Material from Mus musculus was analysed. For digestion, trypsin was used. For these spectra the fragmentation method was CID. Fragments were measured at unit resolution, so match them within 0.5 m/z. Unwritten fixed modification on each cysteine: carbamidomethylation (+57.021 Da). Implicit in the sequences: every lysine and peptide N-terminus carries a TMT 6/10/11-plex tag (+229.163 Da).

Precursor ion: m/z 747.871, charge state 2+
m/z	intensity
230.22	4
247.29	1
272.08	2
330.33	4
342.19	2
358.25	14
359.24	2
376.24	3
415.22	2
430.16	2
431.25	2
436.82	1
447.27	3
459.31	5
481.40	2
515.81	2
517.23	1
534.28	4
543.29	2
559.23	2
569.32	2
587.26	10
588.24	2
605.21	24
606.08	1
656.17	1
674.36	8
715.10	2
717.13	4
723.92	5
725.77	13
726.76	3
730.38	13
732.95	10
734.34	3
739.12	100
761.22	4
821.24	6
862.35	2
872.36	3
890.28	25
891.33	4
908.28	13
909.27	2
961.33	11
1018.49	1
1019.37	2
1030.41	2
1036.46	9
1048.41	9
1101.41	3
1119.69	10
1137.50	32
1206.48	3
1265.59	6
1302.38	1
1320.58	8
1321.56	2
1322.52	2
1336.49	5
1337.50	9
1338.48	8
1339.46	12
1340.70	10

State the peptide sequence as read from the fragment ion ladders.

The 2+ precursor at m/z 747.871 corresponds to a neutral mass of 1493.727 Da.

y series (read from the C-terminus; start 19.018, water plus a proton):
y ion 376.24: +357.22 = a gap consistent with K(+229.16)
y ion 447.27: +71.03 = A
y ion 534.28: +87.01 = S
y ion 605.21: +70.93 = A
y ion 734.34: +129.13 = E
y ion 821.24: +86.90 = S
y ion 908.28: +87.04 = S
y ion 1036.46: +128.18 = Q
y ion 1137.50: +101.04 = T
Difference between MH+ and the last y ion: 357.23 = Q with the terminal +229.16

b fragments, read from the N-terminus, starting with one proton (1.007):
b1 358.25: +357.24 = Q with the terminal +229.16
b2 459.31: +101.06 = T
b3 587.26: +127.95 = Q
b4 674.36: +87.10 = S
b5 761.22: +86.86 = S
b7 961.33: +200.11 = tentatively A + E, or L/I + S, or T + V, order unknown
b8 1048.41: +87.08 = S
b9 1119.69: +71.28 = A
b10 1206.48: +86.79 = S
b11 1320.58: +114.10 = N
Spacing between the final b ion and MH+ minus water: 156.14 = R

Match: QTQSSEASASNR, calculated mass 1493.727 Da.

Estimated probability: 0.99
Fragment assignments: 330.33: a1 | 358.25: b1 | 376.24: y3 | 447.27: y4 | 459.31: b2 | 534.28: y5 | 587.26: b3 | 605.21: y6 | 606.08: y6 isotope | 674.36: b4 | 717.13: y7-17 | 734.34: y7 | 739.12: p-18^2+ | 761.22: b5 | 821.24: y8 | 862.35: a6 | 872.36: b6-18 | 890.28: b6 or y9-18 | 908.28: y9 | 909.27: y9 isotope | 961.33: b7 | 1036.46: y10 | 1048.41: b8 | 1101.41: b9-18 | 1119.69: b9 | 1137.50: y11 | 1206.48: b10 | 1320.58: b11 | 1321.56: b11 isotope